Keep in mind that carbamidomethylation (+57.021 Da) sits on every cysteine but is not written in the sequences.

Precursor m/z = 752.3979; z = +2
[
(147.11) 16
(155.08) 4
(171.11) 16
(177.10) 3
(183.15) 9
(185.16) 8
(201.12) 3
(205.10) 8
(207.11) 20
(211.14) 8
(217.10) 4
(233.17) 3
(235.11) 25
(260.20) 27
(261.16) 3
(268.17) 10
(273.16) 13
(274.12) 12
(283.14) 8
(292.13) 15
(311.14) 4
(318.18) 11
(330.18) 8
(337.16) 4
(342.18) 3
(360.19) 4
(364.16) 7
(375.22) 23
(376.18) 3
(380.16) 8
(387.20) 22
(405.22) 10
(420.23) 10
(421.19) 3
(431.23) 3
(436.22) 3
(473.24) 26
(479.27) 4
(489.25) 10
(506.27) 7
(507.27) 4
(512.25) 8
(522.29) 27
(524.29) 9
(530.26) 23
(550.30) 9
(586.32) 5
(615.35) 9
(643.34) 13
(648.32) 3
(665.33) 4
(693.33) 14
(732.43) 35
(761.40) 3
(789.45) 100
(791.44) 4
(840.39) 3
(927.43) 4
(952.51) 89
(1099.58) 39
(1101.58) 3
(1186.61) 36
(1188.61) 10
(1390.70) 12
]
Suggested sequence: LGFSFYGPLFDIK, probability 99%
Mods: none
Formula: C76H106N14O18
Calculated mass: 1502.7810 Da
Mass error: +0.2 ppm
Explained intensity: 76%
Bonds covered: 11 of 12
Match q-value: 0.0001
Order not fixed by the main ion series: P8-L9
Annotation: 147.11 [y1], 260.20 [y2], 375.22 [y3], 522.29 [y4], 732.43 [y6], 789.45 [y7], 952.51 [y8], 1099.58 [y9], 550.30 [y9++], 1186.61 [y10], 1390.70 [y12], 171.11 [b2], 318.18 [b3], 405.22 [b4], 387.20 [b4-H2O], 155.08 [internal GP], 177.10 [internal GF-CO], 183.15 [internal PL-CO], 205.10 [internal GF], 207.11 [internal FS-CO], 211.14 [internal PL], 217.10 [internal FS-H2O], 233.17 [internal LF-CO], 235.11 [internal FS], 261.16 [internal LF], 268.17 [internal GPL], 274.12 [internal GFS-H2O], 283.14 [internal FY-CO], 292.13 [internal GFS], 311.14 [internal FY], 376.18 [internal LFD], 431.23 [internal YGPL], 473.24 [internal PLFD], 586.32 [internal PLFDI]

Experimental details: Proteolytic enzyme: trypsin. Fragmentation mode: HCD.